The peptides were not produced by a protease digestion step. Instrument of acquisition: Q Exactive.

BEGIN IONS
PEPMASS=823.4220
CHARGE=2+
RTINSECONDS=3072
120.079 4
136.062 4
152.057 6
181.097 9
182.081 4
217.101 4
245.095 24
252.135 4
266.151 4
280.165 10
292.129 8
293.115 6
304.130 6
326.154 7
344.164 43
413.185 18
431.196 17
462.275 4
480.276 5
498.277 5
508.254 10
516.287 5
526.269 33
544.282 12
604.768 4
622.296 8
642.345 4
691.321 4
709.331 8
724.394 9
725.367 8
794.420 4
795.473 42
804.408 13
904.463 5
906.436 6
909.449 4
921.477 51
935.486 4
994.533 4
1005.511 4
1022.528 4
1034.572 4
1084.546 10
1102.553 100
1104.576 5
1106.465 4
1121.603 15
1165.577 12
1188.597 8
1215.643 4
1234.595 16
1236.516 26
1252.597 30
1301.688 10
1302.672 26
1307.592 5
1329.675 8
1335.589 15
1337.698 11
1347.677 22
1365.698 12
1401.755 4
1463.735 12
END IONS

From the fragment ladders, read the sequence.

In neutral form, the 2+ precursor at m/z 823.4220 has a mass of 1644.829 Da.

Take water plus a proton (19.018) as the start and read the y series from the C-terminus:
y1 182.081: +163.063 = Y
y? 906.436: +724.355 = an unassigned stretch
y? 1005.511: +99.075 = V
y? 1102.553: +97.042 = P
y? 1215.643: +113.090 = L/I
y? 1302.672: +87.029 = S
y? 1401.755: +99.083 = V
From: last y ion; to: whole peptide (MH+); difference: 244.08 = a mass that would fit D + E, or M(+15.99) + P

With a proton (1.007) as the starting point, the b ladder from the N-terminus reads:
b2 245.095: +244.088 = a mass that would fit D + E, or M(+15.99) + P
b3 344.164: +99.069 = V
b4 431.196: +87.032 = S
b5 544.282: +113.086 = L/I
b? 1165.577: +621.295 = an unassigned stretch
b? 1252.597: +87.020 = S
b? 1365.698: +113.101 = L/I
From the last b ion up to MH+ less water: 262.13 = a mass that would fit V + Y

Between the cleavages of b 1165.577 and y 906.436, by the precursor mass: 425.17 = an unassigned stretch
Between the cleavages of b 1365.698 and y 182.081, by the precursor mass: 99.06 = V

Putting the steps together: [244.088]VSLPV[425.17]SLVY. This is not a full sequence. L stands for leucine or isoleucine, which have the same mass.

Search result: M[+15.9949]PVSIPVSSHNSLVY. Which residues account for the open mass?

M[+15.9949]P weighs 244.088, for the gap of 244.088.
SSHN weighs 425.166, for the gap of 425.17.
The whole peptide comes to 1644.818 Da, against 1644.829 measured.

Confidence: 99%
Peak labels:
mz,ion
182.081,y1
906.436,y8
1005.511,y9
1102.553,y10
1215.643,y11
1302.672,y12
1401.755,y13
245.095,b2
344.164,b3
431.196,b4
544.282,b5
526.269,b10++
1165.577,b11
1252.597,b12
1365.698,b13
1084.546,y10-H2O
181.097,b2-CH4SO
280.165,b3-CH4SO
326.154,b3-H2O
413.185,b4-H2O
1188.597,b12-CH4SO
1234.595,b12-H2O
1301.688,b13-CH4SO
1347.677,b13-H2O
217.101,a2
516.287,a5
1337.698,a13
508.254,internal-PVSSH
622.296,internal-PVSSHN